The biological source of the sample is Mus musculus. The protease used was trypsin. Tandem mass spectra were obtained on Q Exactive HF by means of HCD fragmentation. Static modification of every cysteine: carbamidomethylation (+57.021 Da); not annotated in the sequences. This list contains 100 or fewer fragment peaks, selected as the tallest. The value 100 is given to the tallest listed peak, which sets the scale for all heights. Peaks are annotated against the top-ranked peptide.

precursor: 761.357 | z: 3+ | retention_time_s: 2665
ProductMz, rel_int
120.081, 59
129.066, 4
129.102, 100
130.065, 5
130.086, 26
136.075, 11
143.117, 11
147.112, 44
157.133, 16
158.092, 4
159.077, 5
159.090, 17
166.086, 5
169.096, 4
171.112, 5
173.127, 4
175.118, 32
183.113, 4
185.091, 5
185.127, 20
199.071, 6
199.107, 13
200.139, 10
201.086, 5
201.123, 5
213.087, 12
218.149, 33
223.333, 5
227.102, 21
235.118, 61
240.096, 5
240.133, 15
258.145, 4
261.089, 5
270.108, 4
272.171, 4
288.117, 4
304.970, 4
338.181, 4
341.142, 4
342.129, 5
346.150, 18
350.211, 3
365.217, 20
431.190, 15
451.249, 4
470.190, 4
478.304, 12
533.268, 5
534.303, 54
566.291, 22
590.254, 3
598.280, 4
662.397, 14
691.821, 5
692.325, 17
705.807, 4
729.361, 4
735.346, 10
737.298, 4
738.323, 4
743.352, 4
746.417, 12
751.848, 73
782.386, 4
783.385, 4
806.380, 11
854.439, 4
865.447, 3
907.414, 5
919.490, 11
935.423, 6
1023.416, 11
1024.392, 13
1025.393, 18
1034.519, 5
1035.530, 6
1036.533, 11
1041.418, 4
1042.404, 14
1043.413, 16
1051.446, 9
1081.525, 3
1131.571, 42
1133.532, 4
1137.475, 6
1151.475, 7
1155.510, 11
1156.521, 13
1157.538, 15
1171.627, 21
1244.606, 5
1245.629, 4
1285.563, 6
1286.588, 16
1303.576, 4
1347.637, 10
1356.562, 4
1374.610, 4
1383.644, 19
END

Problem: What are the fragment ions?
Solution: 175.118 y1; 534.303 y4; 662.397 y5; 919.490 y7; 1034.519 y8; 1131.571 y9; 566.291 y9²⁺; 1347.637 y11; 258.145 b2; 735.346 b6; 806.380 b7; 935.423 b8; 158.092 y1-NH3; 451.249 y7-H2O²⁺; 240.133 b2-H2O; 270.108 int. AES-H2O; 288.117 int. AES; 342.129 int. EPD; 470.190 int. PDEQ; 598.280 int. PDEQK; 120.081 F immonium; 136.075 Y immonium; 159.090 W immonium; 1035.530 y8 13C

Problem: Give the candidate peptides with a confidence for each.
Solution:
1) KESGFWAESEPDEQKPYVR [high, 99%]

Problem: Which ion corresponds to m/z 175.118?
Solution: m/z: 175.118 | Ion: y1 | Description: the last residue (R), charge 1+

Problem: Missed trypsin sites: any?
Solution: 1; cleavage was missed after K1.